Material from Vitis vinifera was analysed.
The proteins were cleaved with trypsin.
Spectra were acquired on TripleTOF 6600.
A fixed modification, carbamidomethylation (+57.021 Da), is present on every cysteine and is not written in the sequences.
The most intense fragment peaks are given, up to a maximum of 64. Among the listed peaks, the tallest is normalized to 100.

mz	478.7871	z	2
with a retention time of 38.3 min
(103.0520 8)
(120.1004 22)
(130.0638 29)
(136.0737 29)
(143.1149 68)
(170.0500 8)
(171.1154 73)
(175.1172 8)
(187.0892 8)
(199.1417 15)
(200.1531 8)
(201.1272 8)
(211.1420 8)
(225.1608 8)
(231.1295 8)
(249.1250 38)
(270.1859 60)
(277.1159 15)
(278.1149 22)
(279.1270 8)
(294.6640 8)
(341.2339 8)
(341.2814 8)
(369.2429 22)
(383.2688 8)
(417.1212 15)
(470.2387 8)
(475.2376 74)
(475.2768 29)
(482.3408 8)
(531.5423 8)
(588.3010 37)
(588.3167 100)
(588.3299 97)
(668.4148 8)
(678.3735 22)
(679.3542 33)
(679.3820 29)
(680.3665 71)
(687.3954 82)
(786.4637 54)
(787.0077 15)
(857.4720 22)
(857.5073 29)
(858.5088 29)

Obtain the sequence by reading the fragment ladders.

Precursor m/z 478.7871, charge 2+, neutral mass 955.560 Da.

The y-ion series, read from the C-terminus, with a start of 19.018 (water plus a proton):
y1 175.1172: +156.0994 = R
y3 475.2376: +300.1204 = perhaps H + Y, or N + W (order unknown)
y4 588.3299: +113.0923 = L/I
y5 687.3954: +99.0655 = V
y6 786.4637: +99.0683 = V
y7 857.5073: +71.0436 = A
Last y ion to MH+: 99.06 = V

b-ion series, N-terminus onward, starting at 1.007 (a proton):
b2 171.1154: +170.1081 = perhaps A + V, or G + L/I (order unknown)
b3 270.1859: +99.0705 = V
b4 369.2429: +99.0570 = V
b5 482.3408: +113.0979 = L/I
b6 668.4148: +186.0740 = W
Gap between the last b ion and the whole peptide (MH+, less water): 270.14 = perhaps N + R (order unknown)

Given the precursor mass, the b ion at 668.4148 and the y ion at 175.1172 break bonds that are 114.04 apart: N

Assigned peptide VAVVLWNR, theoretical mass 955.560 Da. Caveat: nothing in these steps tells L from I.

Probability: 0.99
Identified fragments: y1 +R 175.12, y3 +WN 475.24, y4 +L 588.33, y4++ 294.66, y5 +V 687.40, y6 +V 786.46, y7 +A 857.51, b2 +VA 171.12, b3 +V 270.19, b4 +V 369.24, b5 +L 482.34, b6 +W 668.41, a2 143.11, internal-VV 199.14, internal-AVVL 383.27, y7 iso1 858.51